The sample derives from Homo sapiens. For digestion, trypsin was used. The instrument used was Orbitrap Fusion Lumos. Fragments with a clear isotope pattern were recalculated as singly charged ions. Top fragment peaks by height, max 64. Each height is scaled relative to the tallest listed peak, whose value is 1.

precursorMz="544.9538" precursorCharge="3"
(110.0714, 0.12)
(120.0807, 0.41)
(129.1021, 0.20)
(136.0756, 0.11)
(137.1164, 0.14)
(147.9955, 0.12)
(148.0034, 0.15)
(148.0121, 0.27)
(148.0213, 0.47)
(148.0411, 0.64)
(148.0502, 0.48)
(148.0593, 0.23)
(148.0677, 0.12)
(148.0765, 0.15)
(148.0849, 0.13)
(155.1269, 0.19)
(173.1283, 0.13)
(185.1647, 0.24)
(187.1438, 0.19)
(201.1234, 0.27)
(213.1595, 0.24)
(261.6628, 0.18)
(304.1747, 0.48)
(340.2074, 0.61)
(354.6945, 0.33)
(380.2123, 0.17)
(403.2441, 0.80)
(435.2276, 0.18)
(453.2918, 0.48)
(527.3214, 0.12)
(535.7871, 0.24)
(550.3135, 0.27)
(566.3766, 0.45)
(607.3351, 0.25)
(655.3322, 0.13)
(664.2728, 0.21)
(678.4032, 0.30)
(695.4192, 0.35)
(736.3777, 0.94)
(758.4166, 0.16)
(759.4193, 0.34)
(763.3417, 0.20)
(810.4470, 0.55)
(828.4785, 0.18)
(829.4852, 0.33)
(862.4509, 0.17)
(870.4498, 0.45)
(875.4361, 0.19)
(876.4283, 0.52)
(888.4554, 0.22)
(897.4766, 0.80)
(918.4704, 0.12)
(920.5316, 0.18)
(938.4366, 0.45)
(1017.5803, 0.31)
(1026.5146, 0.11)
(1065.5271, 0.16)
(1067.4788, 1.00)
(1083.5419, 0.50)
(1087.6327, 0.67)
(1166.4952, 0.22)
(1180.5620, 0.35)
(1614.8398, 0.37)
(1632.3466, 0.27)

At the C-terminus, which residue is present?
It is lysine (K).

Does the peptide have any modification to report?
Reportable modification: yes; a heavy SILAC label on R1 and a heavy SILAC label on K14.

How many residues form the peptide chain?
Its length is 14 residues.

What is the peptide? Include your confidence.
R[+10.0083]HVFGESDELIGQK[+8.0142] (0.99)

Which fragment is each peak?
- 1067.4788: b9
- 736.3777: b6
- 897.4766: y8
- 403.2441: b3
- 340.2074: y3
- 810.4470: y7
- 1083.5419: y10
- 453.2918: y4
- 304.1747: b2
- 566.3766: y5
- 938.4366: b8
- 120.0807: F immonium
- 695.4192: y6
- 1180.5620: b10
- 550.3135: b4
- 607.3351: b5
- 155.1269: y1
- 1065.5271: y10-H2O
- 137.1164: y1-H2O
- 110.0714: H immonium
- 1026.5146: y9

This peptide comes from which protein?
Triosephosphate isomerase (TPI1, P60174), residues 100 to 113.

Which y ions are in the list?
y1, y3, y4, y5, y6, y7, y8, y9 and y10.

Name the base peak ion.
The ion observed at m/z 1067.4788 is b9. It represents the first 9 residues (RHVFGESDE), charge 1+.

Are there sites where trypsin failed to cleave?
None.